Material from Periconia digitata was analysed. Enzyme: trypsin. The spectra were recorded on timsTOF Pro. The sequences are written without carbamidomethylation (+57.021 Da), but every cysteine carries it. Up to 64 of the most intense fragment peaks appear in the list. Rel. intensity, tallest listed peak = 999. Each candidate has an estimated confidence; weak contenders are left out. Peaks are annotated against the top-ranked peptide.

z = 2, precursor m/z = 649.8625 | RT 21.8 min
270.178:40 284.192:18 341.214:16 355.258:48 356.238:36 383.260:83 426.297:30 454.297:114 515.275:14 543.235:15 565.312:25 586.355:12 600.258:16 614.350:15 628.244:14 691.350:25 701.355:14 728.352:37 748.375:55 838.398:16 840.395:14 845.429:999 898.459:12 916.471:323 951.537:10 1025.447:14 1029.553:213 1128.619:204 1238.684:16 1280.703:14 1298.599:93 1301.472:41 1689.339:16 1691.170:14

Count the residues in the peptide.
Length: 14 residues.

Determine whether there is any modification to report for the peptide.
The answer is no.

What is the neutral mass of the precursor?
The neutral mass is 1297.710 Da, from (m/z − 1.00728) × 2.

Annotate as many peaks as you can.
ion	m/z
y7	691.350
y8 +G	748.375
y9 +P	845.429
y10 +A	916.471
y11 +I	1029.553
y11(2+)	515.275
y12 +V	1128.619
y13(2+) +V	614.350
b3 +AVV	270.178
b4 +I	383.260
b5 +A	454.297
y10-18	898.459
int. VIA	284.192
int. PGADTT	543.235

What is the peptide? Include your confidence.
1) AVVIAPGADTTGKV [0.99]

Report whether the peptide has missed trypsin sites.
Uncut after K13; total 1.